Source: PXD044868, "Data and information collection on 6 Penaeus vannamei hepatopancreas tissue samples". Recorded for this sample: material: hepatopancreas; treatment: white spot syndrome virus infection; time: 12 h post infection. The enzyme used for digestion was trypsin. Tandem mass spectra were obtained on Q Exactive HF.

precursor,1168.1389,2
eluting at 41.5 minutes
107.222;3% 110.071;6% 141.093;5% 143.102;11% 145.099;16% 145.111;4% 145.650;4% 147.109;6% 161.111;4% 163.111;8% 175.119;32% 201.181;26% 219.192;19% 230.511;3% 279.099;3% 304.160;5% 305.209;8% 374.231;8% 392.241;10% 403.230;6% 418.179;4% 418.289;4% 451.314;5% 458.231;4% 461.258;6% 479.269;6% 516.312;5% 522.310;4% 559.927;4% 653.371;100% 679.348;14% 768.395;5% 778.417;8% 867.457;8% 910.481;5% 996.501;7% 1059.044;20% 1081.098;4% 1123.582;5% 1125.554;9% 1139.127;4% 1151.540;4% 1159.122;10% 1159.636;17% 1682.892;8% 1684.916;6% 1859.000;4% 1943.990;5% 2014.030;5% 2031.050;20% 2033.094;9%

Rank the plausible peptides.
(+304.21)-SSAEVK(+304.21)EEVDHLVER 99%

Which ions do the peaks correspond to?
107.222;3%[n/a] 110.071;6%[imm(H)] 141.093;5%[n/a] 143.102;11%[n/a] 145.099;16%[n/a] 145.111;4%[n/a] 145.650;4%[n/a] 147.109;6%[n/a] 161.111;4%[n/a] 163.111;8%[n/a] 175.119;32%[y1+] 201.181;26%[n/a] 219.192;19%[n/a] 230.511;3%[n/a] 279.099;3%[n/a] 304.160;5%[y2+] 305.209;8%[tag ion] 374.231;8%[n/a] 392.241;10%[b1+] 403.230;6%[y3+] 418.179;4%[n/a] 418.289;4%[n/a] 451.314;5%[n/a] 458.231;4%[n/a] 461.258;6%[b2-H2O+] 479.269;6%[b2+] 516.312;5%[y4+] 522.310;4%[a3+] 559.927;4%[n/a] 653.371;100%[y5+] 679.348;14%[b4+] 768.395;5%[y6+] 778.417;8%[b5+] 867.457;8%[y7+] 910.481;5%[b11++] 996.501;7%[y8+] 1059.044;20%[n/a] 1081.098;4%[b14++] 1123.582;5%[n/a] 1125.554;9%[y9+] 1139.127;4%[n/a] 1151.540;4%[n/a] 1159.122;10%[p-H2O++] 1159.636;17%[p-NH3++] 1682.892;8%[b10+] 1684.916;6%[n/a] 1859.000;4%[n/a] 1943.990;5%[y14+] 2014.030;5%[n/a] 2031.050;20%[n/a] 2033.094;9%[n/a]

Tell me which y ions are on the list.
y1, y2, y3, y4, y5, y6, y7, y8, y9 and y14.

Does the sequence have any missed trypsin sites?
1 missed, following K6.

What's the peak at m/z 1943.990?
Peak m/z 1943.990 -> y14+: the last 14 residues (SAEVKEEVDHLVER), charge 1+.